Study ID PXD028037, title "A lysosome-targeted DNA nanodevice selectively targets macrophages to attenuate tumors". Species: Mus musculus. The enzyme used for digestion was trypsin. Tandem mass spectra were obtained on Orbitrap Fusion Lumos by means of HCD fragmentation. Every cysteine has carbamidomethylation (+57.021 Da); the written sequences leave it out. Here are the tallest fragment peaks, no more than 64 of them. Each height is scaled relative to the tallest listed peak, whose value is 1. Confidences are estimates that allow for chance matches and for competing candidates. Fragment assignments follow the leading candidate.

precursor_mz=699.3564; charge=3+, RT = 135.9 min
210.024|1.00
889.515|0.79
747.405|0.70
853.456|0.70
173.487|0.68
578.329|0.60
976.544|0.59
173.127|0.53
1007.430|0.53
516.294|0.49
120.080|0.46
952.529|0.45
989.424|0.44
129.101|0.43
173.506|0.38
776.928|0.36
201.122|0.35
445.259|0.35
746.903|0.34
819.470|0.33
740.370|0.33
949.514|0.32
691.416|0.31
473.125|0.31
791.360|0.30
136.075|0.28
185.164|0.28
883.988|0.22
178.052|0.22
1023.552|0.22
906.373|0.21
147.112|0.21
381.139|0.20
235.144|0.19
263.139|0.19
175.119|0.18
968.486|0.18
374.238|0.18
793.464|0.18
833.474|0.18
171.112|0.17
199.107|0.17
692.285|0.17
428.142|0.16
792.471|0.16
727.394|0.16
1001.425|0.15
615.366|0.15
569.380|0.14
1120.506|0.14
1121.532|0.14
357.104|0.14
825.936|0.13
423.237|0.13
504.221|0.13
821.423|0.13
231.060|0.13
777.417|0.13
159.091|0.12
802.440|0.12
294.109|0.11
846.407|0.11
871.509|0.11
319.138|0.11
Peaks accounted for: 147.11 y1; 374.24 y3; 578.33 y5; 691.42 y6; 792.47 y7; 889.52 y8; 445.26 y8++; 976.54 y9; 692.29 b6; 791.36 b7; 906.37 b8; 1007.43 b9; 504.22 b9++; 1120.51 b10; 129.10 y1-H2O; 871.51 y8-H2O; 989.42 b9-H2O; 319.14 internal-GFN; 120.08 immonium F
Putative IDs:
1. KFN[Deamidated]GEDVDTISPTLGFNIK (probable, 90%)
Monoisotopic mass: 2095.0474 Da
Error: +0.0 ppm
Bond coverage: 11 of 18
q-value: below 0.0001
Source protein: ADP-ribosylation factor-like protein 2 (Arl2, Q9D0J4)
Position in protein: 35-53
Organism: Mus musculus
Precursor neutral mass: 2095.047 Da